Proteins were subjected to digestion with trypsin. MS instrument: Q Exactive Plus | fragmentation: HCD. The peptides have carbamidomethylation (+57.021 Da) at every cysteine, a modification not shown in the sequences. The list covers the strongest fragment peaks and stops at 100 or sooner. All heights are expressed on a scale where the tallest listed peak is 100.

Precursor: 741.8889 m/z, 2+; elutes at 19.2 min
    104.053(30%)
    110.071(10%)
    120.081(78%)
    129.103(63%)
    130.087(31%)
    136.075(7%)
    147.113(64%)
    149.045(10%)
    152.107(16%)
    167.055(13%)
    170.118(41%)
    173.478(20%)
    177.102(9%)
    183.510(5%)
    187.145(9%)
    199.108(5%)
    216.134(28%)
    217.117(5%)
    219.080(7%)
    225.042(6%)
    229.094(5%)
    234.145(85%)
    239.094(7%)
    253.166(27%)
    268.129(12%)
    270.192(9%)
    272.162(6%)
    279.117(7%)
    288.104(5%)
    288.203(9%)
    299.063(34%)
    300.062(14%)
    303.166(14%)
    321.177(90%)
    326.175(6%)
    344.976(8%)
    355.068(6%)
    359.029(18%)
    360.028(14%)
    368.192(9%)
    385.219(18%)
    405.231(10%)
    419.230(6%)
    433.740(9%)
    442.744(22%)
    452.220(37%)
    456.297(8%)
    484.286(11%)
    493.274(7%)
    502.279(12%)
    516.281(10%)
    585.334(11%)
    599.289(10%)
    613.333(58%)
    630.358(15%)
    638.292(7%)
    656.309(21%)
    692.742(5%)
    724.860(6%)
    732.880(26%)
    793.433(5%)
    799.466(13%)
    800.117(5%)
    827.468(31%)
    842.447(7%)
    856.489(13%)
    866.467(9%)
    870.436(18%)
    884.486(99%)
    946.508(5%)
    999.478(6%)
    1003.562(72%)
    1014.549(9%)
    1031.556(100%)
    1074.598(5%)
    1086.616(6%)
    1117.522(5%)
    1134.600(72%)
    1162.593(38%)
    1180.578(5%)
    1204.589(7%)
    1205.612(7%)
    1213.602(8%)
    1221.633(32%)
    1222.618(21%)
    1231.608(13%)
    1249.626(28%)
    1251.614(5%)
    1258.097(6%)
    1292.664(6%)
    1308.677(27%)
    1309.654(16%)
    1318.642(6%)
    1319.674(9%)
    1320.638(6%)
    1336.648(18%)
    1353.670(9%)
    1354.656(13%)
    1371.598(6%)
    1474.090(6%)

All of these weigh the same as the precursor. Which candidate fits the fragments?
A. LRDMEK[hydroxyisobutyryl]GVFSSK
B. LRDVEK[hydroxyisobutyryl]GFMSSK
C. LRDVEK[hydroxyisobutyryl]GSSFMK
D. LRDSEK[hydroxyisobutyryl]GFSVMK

Answer: B (LRDVEK[hydroxyisobutyryl]GFMSSK). Matches among the b and y ions: 8 for A, 20 for B, 14 for C and 5 for D.

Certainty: very likely, 90%
Identified fragments:
| m/z | ion |
|---|---|
| 104.053 | immonium M |
| 120.081 | immonium F |
| 129.103 | y1-H2O |
| 130.087 | y1-NH3 |
| 147.113 | y1 |
| 216.134 | y2-H2O |
| 217.117 | y2-NH3 |
| 219.080 | int. MS |
| 234.145 | y2 |
| 253.166 | b2-NH3 |
| 270.192 | b2 |
| 272.162 | int. K[hydroxyisobutyryl]G |
| 279.117 | int. FM |
| 303.166 | y3-H2O |
| 321.177 | y3 |
| 368.192 | b3-NH3 |
| 385.219 | b3 |
| 405.231 | b6-H2O 2+ |
| 419.230 | int. K[hydroxyisobutyryl]GF |
| 433.740 | b7-H2O 2+ |
| 442.744 | b7 2+ |
| 452.220 | y4 |
| 484.286 | b4 |
| 516.281 | b8 2+ |
| 585.334 | a5 |
| 599.289 | y5 |
| 613.333 | b5 |
| 638.292 | y6-H2O |
| 656.309 | y6 |
| 732.880 | p-H2O 2+ |
| 799.466 | a6 |
| 827.468 | b6 |
| 856.489 | a7 |
| 866.467 | b7-H2O |
| 870.436 | y7 |
| 884.486 | b7 |
| 999.478 | y8 |
| 1003.562 | a8 |
| 1031.556 | b8 |
| 1134.600 | a9 |
| 1162.593 | b9 |
| 1221.633 | a10 |
| 1231.608 | b10-H2O |
| 1249.626 | b10 |
| 1318.642 | b11-H2O |
| 1336.648 | b11 |